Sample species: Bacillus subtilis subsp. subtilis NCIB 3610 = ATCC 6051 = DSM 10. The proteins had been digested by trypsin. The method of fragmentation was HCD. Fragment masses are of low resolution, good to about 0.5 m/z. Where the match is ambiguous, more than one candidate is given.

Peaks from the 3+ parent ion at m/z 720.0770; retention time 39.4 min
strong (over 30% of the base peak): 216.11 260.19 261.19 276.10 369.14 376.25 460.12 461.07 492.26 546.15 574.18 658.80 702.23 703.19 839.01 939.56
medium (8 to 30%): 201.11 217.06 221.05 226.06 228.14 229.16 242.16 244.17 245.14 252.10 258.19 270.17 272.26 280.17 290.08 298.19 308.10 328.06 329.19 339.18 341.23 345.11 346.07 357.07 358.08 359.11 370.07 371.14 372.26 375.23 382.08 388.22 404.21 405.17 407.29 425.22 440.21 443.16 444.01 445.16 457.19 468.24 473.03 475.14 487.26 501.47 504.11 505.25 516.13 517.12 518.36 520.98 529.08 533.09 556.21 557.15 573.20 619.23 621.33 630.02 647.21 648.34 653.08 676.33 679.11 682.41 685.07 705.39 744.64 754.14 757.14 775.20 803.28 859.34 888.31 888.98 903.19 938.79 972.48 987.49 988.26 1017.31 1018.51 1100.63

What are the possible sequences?
IAPTVAVKYDKLDNIEQLK
Conf.: 0.99
Runners-up: none found

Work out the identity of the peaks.
658.80 y(17)³⁺; 260.19 y(2); 839.01 y(14)²⁺; 517.12 y(4); 859.34 y(7); 754.14 y(12)²⁺; 972.48 y(8); 987.49 y(17)²⁺; 388.22 y(3); 1100.63 y(9)

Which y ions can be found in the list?
y2, y3, y4, y7, y8, y9, y12, y14 and y17.

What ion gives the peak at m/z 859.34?
The signal at m/z 859.34 is annotated y(7): the last 7 residues (DNIEQLK), charge 1+.

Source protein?
Iron(3+)-hydroxamate-binding protein FhuD (fhuD, P37580), residues 135 to 153.